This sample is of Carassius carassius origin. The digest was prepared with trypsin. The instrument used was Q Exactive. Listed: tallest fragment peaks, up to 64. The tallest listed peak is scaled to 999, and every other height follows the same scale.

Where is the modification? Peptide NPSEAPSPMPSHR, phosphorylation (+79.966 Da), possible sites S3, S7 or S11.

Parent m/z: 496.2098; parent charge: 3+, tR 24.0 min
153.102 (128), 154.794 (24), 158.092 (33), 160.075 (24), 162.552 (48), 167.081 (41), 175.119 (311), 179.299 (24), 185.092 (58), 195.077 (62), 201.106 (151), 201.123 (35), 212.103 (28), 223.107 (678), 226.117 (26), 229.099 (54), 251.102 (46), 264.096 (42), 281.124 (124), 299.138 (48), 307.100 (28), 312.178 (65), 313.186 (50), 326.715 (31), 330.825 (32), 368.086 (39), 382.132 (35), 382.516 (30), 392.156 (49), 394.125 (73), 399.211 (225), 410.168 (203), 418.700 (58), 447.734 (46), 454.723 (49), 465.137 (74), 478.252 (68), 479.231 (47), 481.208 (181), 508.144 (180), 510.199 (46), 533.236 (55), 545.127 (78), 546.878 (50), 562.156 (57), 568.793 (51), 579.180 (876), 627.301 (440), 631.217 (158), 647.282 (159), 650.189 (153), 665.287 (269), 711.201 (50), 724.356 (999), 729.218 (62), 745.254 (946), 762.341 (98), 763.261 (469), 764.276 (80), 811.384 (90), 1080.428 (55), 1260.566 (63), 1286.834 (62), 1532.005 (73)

Evidence: b4 at 508.144, b5 at 579.180 and y7 at 811.384. Fits S3. Does not fit S7. The ion evidence from b5 at 579.180, y6 at 724.356 and b7 at 763.261 matches a modified S3 and not a modification on S11. S3 bears the modification, and the peptide is NPS(ph)EAPSPMPSHR.

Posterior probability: 98%
Fragment ions: 175.12 -> y1; 312.18 -> y2; 399.21 -> y3; 627.30 -> y5; 724.36 -> y6; 811.38 -> y7; 454.72 -> y8^2; 212.10 -> b2; 508.14 -> b4; 579.18 -> b5; 763.26 -> b7; 158.09 -> y1-17; 478.25 -> y4-18; 479.23 -> y4-17; 195.08 -> b2-17; 281.12 -> b3-98; 410.17 -> b4-98; 481.21 -> b5-98; 562.16 -> b5-17; 665.29 -> b7-98; 745.25 -> b7-18; 762.34 -> b8-98; 167.08 -> PS-18 internal; 185.09 -> PS internal; 201.11 -> PM-28 internal; 229.10 -> PM internal; 368.09 -> S(ph)EA internal; 465.14 -> PS(ph)EA internal